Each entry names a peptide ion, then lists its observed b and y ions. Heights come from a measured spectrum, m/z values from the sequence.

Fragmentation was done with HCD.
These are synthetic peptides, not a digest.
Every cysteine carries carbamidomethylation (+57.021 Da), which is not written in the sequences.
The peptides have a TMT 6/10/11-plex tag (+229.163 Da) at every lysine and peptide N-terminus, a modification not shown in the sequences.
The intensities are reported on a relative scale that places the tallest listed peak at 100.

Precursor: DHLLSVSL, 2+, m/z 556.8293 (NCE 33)
132.102[8] y1
219.134[48] y2
318.202[4] y3
345.197[6] b1
354.716[54] b4(2+)
384.734[4] y7(2+)
398.232[100] b5(2+)
447.766[8] b6(2+)
482.256[69] b2
491.282[23] b7(2+)
595.340[52] b3
708.424[31] b4
795.456[23] b5
894.525[6] b6

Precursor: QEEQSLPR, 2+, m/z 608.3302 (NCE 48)
175.119[78] y1
272.172[100] y2
358.229[80] b1
385.256[17] y3
472.288[17] y4
487.271[86] b2
600.346[30] y5
616.314[97] b3
729.389[20] y6
744.373[70] b4
831.405[42] b5
858.432[11] y7
944.489[2] b6

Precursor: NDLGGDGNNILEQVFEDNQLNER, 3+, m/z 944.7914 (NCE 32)
175.119[34] y1
304.162[19] y2
418.204[34] y3
459.240[14] b2
531.289[23] y4
572.324[34] b3
629.346[20] b4
659.347[12] y5
686.367[12] b5
773.390[41] y6
801.394[34] b6
888.417[41] y7
972.458[22] b8
1017.460[39] y8
1086.501[78] b9
1164.528[100] y9
1199.585[56] b10
1263.596[23] y10
1312.669[22] b11
1391.655[16] y11
1441.712[14] b12

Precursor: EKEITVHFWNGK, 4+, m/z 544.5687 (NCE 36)
376.276[15] y1
423.260[12] b3(2+)
432.596[21] b7(3+)
433.297[29] y2
479.802[10] b4(2+)
481.618[4] b8(3+)
530.326[61] b5(2+)
543.645[3] b9(3+)
547.340[55] y3
579.860[100] b6(2+)
581.659[4] b10(3+)
606.354[2] y11(3+)
648.390[35] b7(2+)
721.924[3] b8(2+)
733.419[39] y4
880.488[10] y5
1059.645[7] b5
1158.714[8] b6